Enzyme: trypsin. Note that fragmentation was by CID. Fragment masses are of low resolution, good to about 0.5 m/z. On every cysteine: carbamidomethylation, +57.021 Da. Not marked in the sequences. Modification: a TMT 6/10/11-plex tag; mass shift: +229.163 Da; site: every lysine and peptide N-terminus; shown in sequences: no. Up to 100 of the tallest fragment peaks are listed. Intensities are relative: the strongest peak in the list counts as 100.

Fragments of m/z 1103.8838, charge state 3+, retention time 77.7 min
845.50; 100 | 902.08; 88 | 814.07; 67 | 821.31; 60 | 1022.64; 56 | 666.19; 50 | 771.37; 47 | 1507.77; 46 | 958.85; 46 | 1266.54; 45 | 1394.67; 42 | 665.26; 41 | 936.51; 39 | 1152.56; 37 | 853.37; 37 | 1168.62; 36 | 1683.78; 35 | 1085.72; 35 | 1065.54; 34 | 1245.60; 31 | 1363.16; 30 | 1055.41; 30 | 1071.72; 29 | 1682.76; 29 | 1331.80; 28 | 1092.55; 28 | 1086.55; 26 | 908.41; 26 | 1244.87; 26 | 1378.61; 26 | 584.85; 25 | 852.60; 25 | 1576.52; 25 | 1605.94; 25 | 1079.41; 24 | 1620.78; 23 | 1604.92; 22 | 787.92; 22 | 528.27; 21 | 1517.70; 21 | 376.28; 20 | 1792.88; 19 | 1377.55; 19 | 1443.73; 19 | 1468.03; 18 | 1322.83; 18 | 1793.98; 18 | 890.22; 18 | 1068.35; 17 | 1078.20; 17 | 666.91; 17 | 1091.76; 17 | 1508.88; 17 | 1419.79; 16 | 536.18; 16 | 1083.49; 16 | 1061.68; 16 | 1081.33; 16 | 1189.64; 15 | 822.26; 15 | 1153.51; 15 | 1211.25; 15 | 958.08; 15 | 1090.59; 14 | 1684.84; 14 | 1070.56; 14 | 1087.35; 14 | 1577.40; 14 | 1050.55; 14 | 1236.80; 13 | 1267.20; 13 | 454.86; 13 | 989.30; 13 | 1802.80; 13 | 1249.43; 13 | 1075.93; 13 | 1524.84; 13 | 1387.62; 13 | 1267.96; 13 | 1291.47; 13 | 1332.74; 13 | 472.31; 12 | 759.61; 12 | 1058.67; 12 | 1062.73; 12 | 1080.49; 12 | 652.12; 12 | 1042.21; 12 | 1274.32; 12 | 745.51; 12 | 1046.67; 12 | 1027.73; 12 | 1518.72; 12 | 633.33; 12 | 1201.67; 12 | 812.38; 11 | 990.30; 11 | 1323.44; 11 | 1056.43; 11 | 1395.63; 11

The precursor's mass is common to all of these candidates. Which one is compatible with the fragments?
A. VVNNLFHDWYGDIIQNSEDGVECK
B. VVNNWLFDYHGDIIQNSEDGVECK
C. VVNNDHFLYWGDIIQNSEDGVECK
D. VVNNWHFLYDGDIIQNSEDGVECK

Result: C, VVNNDHFLYWGDIIQNSEDGVECK. b and y ion matches: 29 for A, 27 for B, 38 for C and 27 for D.

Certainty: 0.99
Marked peaks:
376.28,y1
454.86,b6++
528.27,b7++
536.18,y2
584.85,b8++
665.26,y3
759.61,b10++
771.37,b5
787.92,b11++
821.31,y5
822.26,y5 iso1
845.50,b12++
902.08,b13++
908.41,b6
936.51,y6
958.85,b14++
1022.64,b15++
1055.41,b7
1056.43,b7 iso1
1065.54,y7
1070.56,b16-H2O++
1071.72,y16++
1152.56,y8
1153.51,y8 iso1
1168.62,b8
1201.67,y18++
1245.60,b19++
1266.54,y9
1323.44,b21++
1331.80,b9
1332.74,b9 iso1
1387.62,b22++
1394.67,y10
1395.63,y10 iso1
1468.03,b23++
1507.77,y11
1508.88,y11 iso1
1517.70,b10
1518.72,b10 iso1
1620.78,y12
1792.88,y14
1793.98,y14 iso1